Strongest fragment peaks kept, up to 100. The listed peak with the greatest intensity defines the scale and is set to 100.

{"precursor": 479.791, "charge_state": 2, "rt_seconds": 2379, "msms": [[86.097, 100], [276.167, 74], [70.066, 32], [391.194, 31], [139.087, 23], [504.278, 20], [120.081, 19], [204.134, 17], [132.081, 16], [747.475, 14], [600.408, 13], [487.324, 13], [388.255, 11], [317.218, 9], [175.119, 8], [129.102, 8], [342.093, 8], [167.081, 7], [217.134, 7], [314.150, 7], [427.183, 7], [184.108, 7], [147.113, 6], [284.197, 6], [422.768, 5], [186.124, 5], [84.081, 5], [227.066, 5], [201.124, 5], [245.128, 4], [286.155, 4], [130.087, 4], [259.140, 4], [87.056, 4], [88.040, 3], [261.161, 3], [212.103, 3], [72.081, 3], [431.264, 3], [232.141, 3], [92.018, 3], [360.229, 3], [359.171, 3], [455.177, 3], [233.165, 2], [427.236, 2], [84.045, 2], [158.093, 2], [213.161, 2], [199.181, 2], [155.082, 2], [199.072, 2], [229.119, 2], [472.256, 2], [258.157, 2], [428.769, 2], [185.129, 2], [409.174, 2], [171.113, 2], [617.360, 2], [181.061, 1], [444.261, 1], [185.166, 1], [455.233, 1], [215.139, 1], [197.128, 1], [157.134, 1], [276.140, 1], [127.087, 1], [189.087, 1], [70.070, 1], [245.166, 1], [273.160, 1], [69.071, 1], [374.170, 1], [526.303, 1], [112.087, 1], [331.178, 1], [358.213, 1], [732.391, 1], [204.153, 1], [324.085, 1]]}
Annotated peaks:
mz,ion
147.113,y(1)+ +K
204.134,y(2)+ +G
317.218,y(3)+ +L
388.255,y(4)+ +A
487.324,y(5)+ +V
600.408,y(6)+ +L
747.475,y(7)+ +F
422.768,y(8)++ +P
212.103,b(2)+ +[+57.0215]-GP
359.171,b(3)+ +F
472.256,b(4)+ +L
129.102,y(1)-H2O+
130.087,y(1)-NH3+
186.124,y(2)-H2O+
87.056,a(1)+
184.108,a(2)+
331.178,a(3)+
444.261,a(4)+
157.134,internal AL-CO
171.113,internal VA
185.129,internal AL
185.166,internal LV-CO
213.161,internal LV
217.134,internal PF-CO
233.165,internal FL-CO
245.128,internal PF
261.161,internal FL
284.197,internal LVA
358.213,internal PFL
360.229,internal FLV
431.264,internal FLVA
70.066,imm P
72.081,imm V
84.081,imm K-NH3
86.097,imm L/I
120.081,imm F
Sequence: [+57.0215]-GPFLVALGK, 90%
PTMs: carbamidomethylation on the N-terminus | Intensity explained: 54% | Cleavages seen: 8 of 8

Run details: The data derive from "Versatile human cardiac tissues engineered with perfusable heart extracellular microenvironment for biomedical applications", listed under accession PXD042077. Sample species: Sus scrofa domesticus. Digestion was done with trypsin. Spectra were recorded on Q Exactive HF using HCD fragmentation.